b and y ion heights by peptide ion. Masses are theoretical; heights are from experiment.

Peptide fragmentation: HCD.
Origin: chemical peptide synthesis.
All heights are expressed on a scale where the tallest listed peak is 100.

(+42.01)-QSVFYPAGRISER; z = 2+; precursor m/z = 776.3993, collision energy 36
175.12	83	y1
258.11	92	b2
304.16	5	y2
357.18	100	b3
359.20	2	y6^2
391.19	7	y3
443.25	34	y8^2
504.25	29	b4
524.78	22	y9^2
598.31	17	y10^2
647.85	13	y11^2
667.31	3	b5
691.36	20	y12^2
717.40	3	y6
788.44	4	y7
885.49	34	y8
1048.55	15	y9
1195.62	12	y10
1248.64	2	b11
1377.68	13	b12
1381.72	3	y12

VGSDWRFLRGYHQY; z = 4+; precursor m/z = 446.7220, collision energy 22
157.10	3	b2
182.08	2	y1
310.14	2	y2
359.16	5	b4
475.91	27	y10^3
534.94	1	b13^3
543.26	11	y12^3
559.30	1	b9^2
562.27	100	y13^3

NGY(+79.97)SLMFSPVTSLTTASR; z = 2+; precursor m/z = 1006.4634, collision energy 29
415.10	14	b3
434.24	5	y4
502.13	15	b4
535.28	4	y5
615.22	15	b5
735.40	6	y7
746.26	7	b6
836.45	16	y8
1032.57	89	y10
1119.60	100	y11
1266.67	75	y12
1397.71	35	y13
1510.79	6	y14
1597.83	14	y15

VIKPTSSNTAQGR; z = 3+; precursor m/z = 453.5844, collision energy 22
175.12	1	y1
180.60	1	y3^2
213.16	26	b2
216.12	4	y4^2
232.14	9	y2
266.65	8	y5^2
313.70	1	b6^2
323.67	4	y6^2
341.25	2	b3
357.21	3	b7^2
360.20	47	y3
367.18	2	y7^2
414.23	10	b8^2
431.24	58	y4
464.76	16	b9^2
500.28	3	b10^2
509.75	14	y10^2
532.28	31	y5
539.36	1	b5
573.80	100	y11^2
626.39	5	b6
630.34	22	y12^2
646.33	11	y6
713.42	9	b7
733.36	2	y7
827.46	10	b8
928.51	2	b9
1018.49	3	y10

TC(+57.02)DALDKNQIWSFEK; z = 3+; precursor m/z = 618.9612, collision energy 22
262.09	18	b2
377.11	5	b3
448.15	4	b4
510.26	4	y4
523.73	13	b9^2
580.27	6	b10^2
590.31	3	y9^2
647.82	10	y10^2
676.26	2	b6
696.34	26	y5
704.37	13	y11^2
739.89	17	y12^2
797.40	100	y13^2
809.42	8	y6
877.41	10	y14^2
1046.46	4	b9
1051.52	1	y8
1159.54	1	b10

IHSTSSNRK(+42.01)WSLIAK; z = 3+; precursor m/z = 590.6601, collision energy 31
147.11	18	y1
218.15	19	y2
251.15	38	b2
331.23	4	y3
338.18	5	b3
663.83	20	b11^2
666.38	5	y11^2
716.90	19	y12^2
720.37	15	b12^2
760.41	100	y13^2
776.92	4	b13^2
812.43	2	b14^2
828.94	9	y14^2

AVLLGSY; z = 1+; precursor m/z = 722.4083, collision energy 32
171.11	48	b2
182.08	17	y1
269.11	27	y2
284.20	100	b3
326.13	9	y3
397.28	5	b4
439.22	6	y4

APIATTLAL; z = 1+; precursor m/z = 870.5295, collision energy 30
132.10	5	y1
169.10	40	b2
203.14	5	y2
282.18	100	b3
316.22	4	y3
353.22	52	b4
454.27	36	b5
555.31	27	b6
668.40	35	b7
739.43	18	b8

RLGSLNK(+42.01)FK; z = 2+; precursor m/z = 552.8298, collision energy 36
147.11	62	y1
270.19	4	b2
294.18	60	y2
327.21	4	b3
406.24	72	b7^2
414.25	11	b4
464.29	18	y3
479.78	2	b8^2
527.33	23	b5
578.33	7	y4
641.37	100	b6
691.41	2	y5
778.45	3	y6
811.48	91	b7
835.47	9	y7
948.55	6	y8
958.55	32	b8